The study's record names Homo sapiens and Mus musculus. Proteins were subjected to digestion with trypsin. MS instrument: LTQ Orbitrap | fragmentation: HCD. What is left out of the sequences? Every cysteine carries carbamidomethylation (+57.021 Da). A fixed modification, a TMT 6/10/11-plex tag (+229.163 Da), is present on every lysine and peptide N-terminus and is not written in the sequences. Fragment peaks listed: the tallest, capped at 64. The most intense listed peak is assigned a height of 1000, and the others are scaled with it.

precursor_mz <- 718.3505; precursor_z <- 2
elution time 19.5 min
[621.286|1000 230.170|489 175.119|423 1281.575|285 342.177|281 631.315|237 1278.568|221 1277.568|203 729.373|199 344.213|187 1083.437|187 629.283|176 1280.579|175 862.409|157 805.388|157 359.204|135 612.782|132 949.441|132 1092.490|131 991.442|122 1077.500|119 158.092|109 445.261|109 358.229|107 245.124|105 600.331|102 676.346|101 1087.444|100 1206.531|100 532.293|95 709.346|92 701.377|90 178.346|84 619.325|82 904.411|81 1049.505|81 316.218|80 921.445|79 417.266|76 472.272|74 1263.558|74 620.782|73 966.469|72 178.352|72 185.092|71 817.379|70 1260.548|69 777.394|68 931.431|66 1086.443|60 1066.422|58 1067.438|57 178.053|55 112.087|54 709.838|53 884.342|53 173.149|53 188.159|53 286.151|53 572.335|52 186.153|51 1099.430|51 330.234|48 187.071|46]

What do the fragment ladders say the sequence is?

Precursor record: m/z 718.3505 | charge 2+ | neutral mass 1434.686 Da.

Beginning at water plus a proton (19.018), read the y ions from the C-terminus:
y1 175.119: +156.101 = R
y3 359.204: +184.085 = perhaps P + S (order unknown)
y ion 631.315: +272.111 = residues not identified by this step
y ion 817.379: +186.064 = perhaps W, or A + D, or E + G (order unknown)
y ion 904.411: +87.032 = S
y ion 991.442: +87.031 = S
y ion 1092.490: +101.048 = T
MH+ - last y ion: 343.20 = N with the terminal +229.16

b ions: N-terminus first, starting mass one proton (1.007):
b1 344.213: +343.206 = N with the terminal +229.16
b2 445.261: +101.048 = T
b3 532.293: +87.032 = S
b4 619.325: +87.032 = S
b5 676.346: +57.021 = G
b6 805.388: +129.042 = E
b7 862.409: +57.021 = G
b8 949.441: +87.032 = S
b9 1077.500: +128.059 = Q
What is left from the last b ion to MH+ less water: 340.18 = residues not identified by this step

Partial sequence: NTSSGEGSQ<184.085>R.

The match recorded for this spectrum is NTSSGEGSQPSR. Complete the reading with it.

184.085 = PS (calculated 184.085)
The peptide's calculated mass is 1434.690 Da.

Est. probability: 0.99
What each peak is:
whole tag 230.170
y1 175.119
y3-NH3 342.177
y6 631.315
b1 344.213
b7 862.409
b6 805.388
y3 359.204
b8 949.441
y11 1092.490
y10 991.442
b9 1077.500
y1-NH3 158.092
b2 445.261
y2-NH3 245.124
b5 676.346
b3 532.293
precursor-H2O²⁺ 709.346
b4 619.325
y9 904.411
a9 1049.505
a1 316.218
a8 921.445
a2 417.266
y8 817.379
a6 777.394
b8-H2O 931.431
immonium R-NH3 112.087
precursor-NH3²⁺ 709.838